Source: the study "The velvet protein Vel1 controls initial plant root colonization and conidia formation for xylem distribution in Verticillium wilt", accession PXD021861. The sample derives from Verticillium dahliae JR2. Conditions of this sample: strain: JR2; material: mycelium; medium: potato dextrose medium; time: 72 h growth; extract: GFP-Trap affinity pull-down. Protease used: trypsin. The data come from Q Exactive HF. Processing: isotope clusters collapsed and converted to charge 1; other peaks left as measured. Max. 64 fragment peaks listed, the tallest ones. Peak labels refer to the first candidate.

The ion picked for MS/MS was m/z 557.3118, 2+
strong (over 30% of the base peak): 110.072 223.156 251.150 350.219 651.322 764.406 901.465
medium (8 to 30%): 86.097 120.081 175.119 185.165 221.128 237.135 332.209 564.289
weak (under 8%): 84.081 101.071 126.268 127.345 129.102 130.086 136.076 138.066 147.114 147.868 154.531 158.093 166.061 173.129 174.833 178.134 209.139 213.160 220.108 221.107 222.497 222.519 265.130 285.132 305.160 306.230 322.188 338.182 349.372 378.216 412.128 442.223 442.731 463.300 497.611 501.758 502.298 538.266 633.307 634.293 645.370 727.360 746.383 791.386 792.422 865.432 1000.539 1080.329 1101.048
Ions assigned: 86.097 [L/I immonium], 101.071 [Q immonium], 110.072 [H immonium], 120.081 [F immonium], 158.093 [y1-17], 175.119 [y1], 185.165 [a2], 209.139 [internal VH-28], 213.160 [b2], 223.156 [internal HL-28], 237.135 [internal VH], 251.150 [internal HL], 305.160 [y2-17], 322.188 [y2], 332.209 [b3-18], 338.182 [internal HLS], 350.219 [b3], 463.300 [b4], 564.289 [y4], 633.307 [y5-18], 634.293 [y5-17], 651.322 [y5], 764.406 [y6], 901.465 [y7], 1000.539 [y8]
Top candidate: LVHLSNQFR, high, 99%
Mods: none
Calculated monoisotopic mass: 1112.6091 Da
Intensity explained: 87%
Bond coverage: 7 of 8
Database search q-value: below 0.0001
Precursor neutral mass: 1112.609 Da
Stretches of unproven order: N6-Q7